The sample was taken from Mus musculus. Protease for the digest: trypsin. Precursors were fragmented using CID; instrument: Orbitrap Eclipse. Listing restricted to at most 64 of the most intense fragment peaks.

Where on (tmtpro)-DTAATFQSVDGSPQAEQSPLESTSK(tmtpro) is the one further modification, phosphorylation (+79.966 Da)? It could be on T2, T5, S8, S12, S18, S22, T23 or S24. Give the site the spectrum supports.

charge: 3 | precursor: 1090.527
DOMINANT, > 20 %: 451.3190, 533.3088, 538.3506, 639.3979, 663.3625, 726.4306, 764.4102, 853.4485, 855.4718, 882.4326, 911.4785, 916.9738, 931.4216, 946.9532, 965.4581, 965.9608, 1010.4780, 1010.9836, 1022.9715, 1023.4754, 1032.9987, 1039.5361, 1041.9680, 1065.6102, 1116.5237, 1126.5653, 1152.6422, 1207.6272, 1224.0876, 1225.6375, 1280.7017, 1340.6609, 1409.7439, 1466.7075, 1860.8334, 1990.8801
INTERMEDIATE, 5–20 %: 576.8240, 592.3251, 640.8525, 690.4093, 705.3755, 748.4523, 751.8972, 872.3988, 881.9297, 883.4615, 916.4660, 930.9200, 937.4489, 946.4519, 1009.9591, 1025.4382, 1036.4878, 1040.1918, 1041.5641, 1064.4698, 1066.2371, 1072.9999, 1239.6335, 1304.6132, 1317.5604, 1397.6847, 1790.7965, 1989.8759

Site = S12; peptide = (tmtpro)-DTAATFQSVDGS(ph)PQAEQSPLESTSK(tmtpro). Evidence: y16^2+ at 1022.9715, b9 at 1225.6375 and b10 at 1340.6609. Fits S12. Does not fit S8. ion(s): y13^2+ at 853.4485, y8 at 1152.6422 and y10 at 1409.7439 | fits: S12 | does not fit: S18. When tested against b7 at 1039.5361, b9 at 1225.6375 and b10 at 1340.6609, the placement at S12 holds and the placement at T5 does not.

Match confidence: confident
Annotated peaks: 451.3190 = y1, 533.3088 = y7^2+, 538.3506 = y2, 576.8240 = y8^2+, 592.3251 = b3, 639.3979 = y3, 640.8525 = y9^2+, 663.3625 = b4, 705.3755 = y10^2+, 726.4306 = y4, 764.4102 = b5, 853.4485 = y13^2+, 855.4718 = y5, 911.4785 = b6, 916.4660 = y15-H3PO4^2+, 916.9738 = y15-H3PO4^2+ isotope, 965.4581 = y15^2+, 965.9608 = y15^2+ isotope, 1022.9715 = y16^2+, 1023.4754 = y16^2+ isotope, 1039.5361 = b7, 1065.6102 = y7, 1126.5653 = b8, 1152.6422 = y8, 1207.6272 = b9-H2O, 1225.6375 = b9, 1280.7017 = y9, 1340.6609 = b10, 1397.6847 = b11, 1409.7439 = y10, 1466.7075 = b12-H3PO4, 1860.8334 = b15, 1989.8759 = b16, 1990.8801 = b16 isotope